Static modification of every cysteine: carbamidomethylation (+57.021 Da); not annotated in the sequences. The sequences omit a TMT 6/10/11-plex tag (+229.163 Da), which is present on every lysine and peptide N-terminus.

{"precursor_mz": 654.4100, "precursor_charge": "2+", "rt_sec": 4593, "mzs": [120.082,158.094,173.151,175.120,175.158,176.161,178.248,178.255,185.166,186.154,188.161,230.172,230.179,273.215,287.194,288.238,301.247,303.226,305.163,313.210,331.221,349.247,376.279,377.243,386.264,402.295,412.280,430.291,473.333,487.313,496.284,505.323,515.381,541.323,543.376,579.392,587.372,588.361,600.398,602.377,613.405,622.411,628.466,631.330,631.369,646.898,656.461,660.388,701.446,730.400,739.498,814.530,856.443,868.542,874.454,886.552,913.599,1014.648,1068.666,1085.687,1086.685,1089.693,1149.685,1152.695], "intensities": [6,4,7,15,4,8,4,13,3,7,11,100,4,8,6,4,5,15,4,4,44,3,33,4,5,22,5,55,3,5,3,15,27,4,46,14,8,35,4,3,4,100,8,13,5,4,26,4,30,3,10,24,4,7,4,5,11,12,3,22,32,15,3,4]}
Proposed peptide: TVILM[Oxidation]EK
Conf.: confident, 99%
Elemental formula: C53[13C]8H108N10[15N]2O16S; Precursor mass error: +9.0 ppm; Share of listed intensity explained: 67%; Species: Desulfitobacterium hafniense; Order not fixed by the main ion series: none
Interpreted peaks:
230.172	cleaved tag
303.226	a1
331.221	b1
376.279	y1
402.295	a2
412.280	b2-H2O
430.291	b2
487.313	y2-H2O
505.323	y2
515.381	a3
543.376	b3
588.361	y3-CH4SO
622.411	prec-CH4SO 2+
628.466	a4
656.461	b4
701.446	y4-CH4SO
739.498	b5-CH4SO
814.530	y5-CH4SO
868.542	b6-CH4SO
913.599	y6-CH4SO

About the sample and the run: Biological source: Desulfitobacterium hafniense DCB-2. The sample: strain: DCB-2; material: cells; extract: OFF-Gel peptide fraction; fraction: 07. Enzymatic digestion was performed using trypsin. Acquired on Orbitrap Fusion Lumos with HCD.